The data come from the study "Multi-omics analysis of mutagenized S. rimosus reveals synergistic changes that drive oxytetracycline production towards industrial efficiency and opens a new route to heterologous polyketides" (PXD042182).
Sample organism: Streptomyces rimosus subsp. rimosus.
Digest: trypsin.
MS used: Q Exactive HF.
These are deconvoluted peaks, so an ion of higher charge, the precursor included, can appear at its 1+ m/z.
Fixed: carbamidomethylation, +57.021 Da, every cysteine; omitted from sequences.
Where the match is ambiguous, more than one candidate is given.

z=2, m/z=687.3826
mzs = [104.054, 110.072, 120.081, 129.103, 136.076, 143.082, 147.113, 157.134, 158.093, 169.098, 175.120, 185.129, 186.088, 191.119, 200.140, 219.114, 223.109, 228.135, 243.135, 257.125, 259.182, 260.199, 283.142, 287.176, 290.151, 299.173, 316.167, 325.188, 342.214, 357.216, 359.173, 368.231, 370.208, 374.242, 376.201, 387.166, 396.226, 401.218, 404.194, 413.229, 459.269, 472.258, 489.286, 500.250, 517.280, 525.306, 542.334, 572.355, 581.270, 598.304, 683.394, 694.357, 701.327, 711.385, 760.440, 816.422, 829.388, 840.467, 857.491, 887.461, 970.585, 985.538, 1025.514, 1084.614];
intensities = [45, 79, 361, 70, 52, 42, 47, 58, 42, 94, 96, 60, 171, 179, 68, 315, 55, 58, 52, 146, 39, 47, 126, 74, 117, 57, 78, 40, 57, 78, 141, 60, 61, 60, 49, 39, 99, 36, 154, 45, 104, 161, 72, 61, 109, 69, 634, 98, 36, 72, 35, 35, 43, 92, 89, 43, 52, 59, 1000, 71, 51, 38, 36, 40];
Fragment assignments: 147.113 y1+ | 260.199 y2+ | 374.242 y3+ | 542.334 y5+ | 760.440 y7+ | 857.491 y8+ | 970.585 y9+ | 1084.614 y10+ | 219.114 b2+ | 290.151 b3+ | 404.194 b4+ | 517.280 b5+ | 129.103 y1-H2O+ | 357.216 y3-NH3+ | 525.306 y5-NH3+ | 840.467 y8-NH3+ | 387.166 b4-NH3+ | 500.250 b5-NH3+ | 191.119 a2+ | 376.201 a4+ | 489.286 a5+ | 143.082 int. AA | 158.093 int. AN-CO | 169.098 int. PA | 186.088 int. AN | 200.140 int. NL-CO | 228.135 int. NL | 257.125 int. AAN | 283.142 int. PAN | 299.173 int. ANL | 316.167 int. PAF | 325.188 int. NLP | 370.208 int. AANL | 396.226 int. ANLP | 598.304 int. PAFPAN | 120.081 imm(F)
Hits:
  FAANLPAFPANLK: 0.99
Elemental formula: C66H100N16O16
Theoretical neutral mass: 1372.7503 Da
Mass error: +0.2 ppm
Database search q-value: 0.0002
From protein: Fatty acid oxidation complex subunit alpha (fadJ1, A0ABY3YWH7)
Location: 233-245
Observed mass: 1372.751 Da